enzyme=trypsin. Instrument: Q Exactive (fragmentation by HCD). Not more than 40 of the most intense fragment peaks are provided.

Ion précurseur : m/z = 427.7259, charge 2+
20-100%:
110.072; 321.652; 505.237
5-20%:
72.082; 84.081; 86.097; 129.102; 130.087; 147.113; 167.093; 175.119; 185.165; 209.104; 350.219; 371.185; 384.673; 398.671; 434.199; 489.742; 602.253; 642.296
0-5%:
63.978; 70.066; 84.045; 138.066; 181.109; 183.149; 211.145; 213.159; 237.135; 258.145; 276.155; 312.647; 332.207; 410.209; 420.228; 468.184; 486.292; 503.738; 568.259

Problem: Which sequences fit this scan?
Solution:
1. LVHAGSDR: 90%

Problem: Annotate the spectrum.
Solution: 72.08 immonium V, 86.10 immonium L/I, 110.07 immonium H, 175.12 y1, 181.11 int(HA-CO), 185.17 a2, 209.10 int(HA), 213.16 b2, 237.14 int(VH), 312.65 y6-H2O++, 321.65 y6++, 332.21 b3-H2O, 350.22 b3, 371.19 y7++, 434.20 y4, 505.24 y5, 642.30 y6

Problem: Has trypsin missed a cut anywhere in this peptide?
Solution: Missed cleavages: none.

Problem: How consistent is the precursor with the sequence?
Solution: The computed m/z is 427.7276; the error is therefore -3.9 ppm.

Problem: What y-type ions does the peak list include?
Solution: y1, y4, y5, y6 and y7.

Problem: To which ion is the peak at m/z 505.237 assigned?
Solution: At m/z 505.237: y5, corresponding to the last 5 residues (AGSDR), charge 1+.